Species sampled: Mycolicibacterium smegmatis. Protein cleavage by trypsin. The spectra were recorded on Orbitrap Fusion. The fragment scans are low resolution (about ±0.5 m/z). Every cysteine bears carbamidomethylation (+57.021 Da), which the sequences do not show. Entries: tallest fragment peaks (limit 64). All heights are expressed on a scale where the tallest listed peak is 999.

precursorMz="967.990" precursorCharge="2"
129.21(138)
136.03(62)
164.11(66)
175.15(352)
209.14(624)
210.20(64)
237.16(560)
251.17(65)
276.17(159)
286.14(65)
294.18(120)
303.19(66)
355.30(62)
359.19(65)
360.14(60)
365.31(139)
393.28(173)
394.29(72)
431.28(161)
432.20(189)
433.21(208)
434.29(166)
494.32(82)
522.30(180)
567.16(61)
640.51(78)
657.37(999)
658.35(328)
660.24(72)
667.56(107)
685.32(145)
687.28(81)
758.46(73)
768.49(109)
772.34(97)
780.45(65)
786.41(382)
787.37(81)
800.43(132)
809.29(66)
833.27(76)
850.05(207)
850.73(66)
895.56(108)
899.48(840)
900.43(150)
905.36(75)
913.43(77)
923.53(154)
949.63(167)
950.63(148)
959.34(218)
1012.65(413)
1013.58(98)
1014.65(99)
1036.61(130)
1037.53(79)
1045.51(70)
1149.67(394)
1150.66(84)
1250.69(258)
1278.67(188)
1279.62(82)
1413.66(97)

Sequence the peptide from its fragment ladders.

The precursor ion at m/z 967.990 carries charge 2+, so its neutral mass is 1933.965 Da.

The y ladder begins at 19.018 (water plus a proton) and is read from the C-terminus:
y1 175.15: +156.13 = R
y2 303.19: +128.04 = K/Q
y3 431.28: +128.09 = K/Q
y5 657.37: +226.09 = maybe E + P, or L/I + L/I; order not shown
y7 899.48: +242.11 = maybe E + L/I, or K/Q + N; order not shown
y8 1012.65: +113.17 = L/I
y9 1149.67: +137.02 = H
y10 1250.69: +101.02 = T
y11 1413.66: +162.97 = Y
How far from the last y ion to MH+? 521.31 = residues left unassigned

b ladder as read from the N-terminus, with a proton (1.007) as the base:
b2 237.16: +236.15 = maybe H + V; order not shown
b3 294.18: +57.02 = G
b4 393.28: +99.10 = V
b5 522.30: +129.02 = E
b6 685.32: +163.02 = Y
b8 923.53: +238.21 = maybe H + T; order not shown
b9 1036.61: +113.08 = L/I
b11 1278.67: +242.06 = maybe E + L/I, or K/Q + N; order not shown

These singly charged ions give only part of the sequence: {236.15}GVEYTHL{242.06}{226.09}(K/Q)(K/Q)R. I and L are not distinguished.

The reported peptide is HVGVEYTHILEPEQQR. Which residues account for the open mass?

236.15: HV, 236.127 by calculation
242.06: LE, 242.127 by calculation
226.09: PE, 226.095 by calculation
Its calculated mass is 1933.965 Da, and the precursor gives 1933.965.

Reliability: confident, 99%
Ion assignments:
y5 657.37
y7 899.48
a2 209.14
b2 237.16
y8 1012.65
y9 1149.67
y6 or b7 786.41
y1 175.15
y5 13C 658.35
y10 1250.69
precursor-H2O++ 959.34
y14++ 850.05
b11 1278.67
b5 522.30
b4 393.28
y3 431.28
b3-H2O 276.17
b8 923.53
y7 13C 900.43
b6 685.32
a4 365.31
b9 1036.61
b3 294.18
b7-H2O or y6-H2O 768.49
y8 13C 1013.58
y11 1413.66
y9 13C 1150.66
a5 494.32
b11 13C 1279.62
b9 13C 1037.53
b8-H2O 905.36
a7 758.46
y2 303.19
y2-NH3 286.14
immonium Y 136.03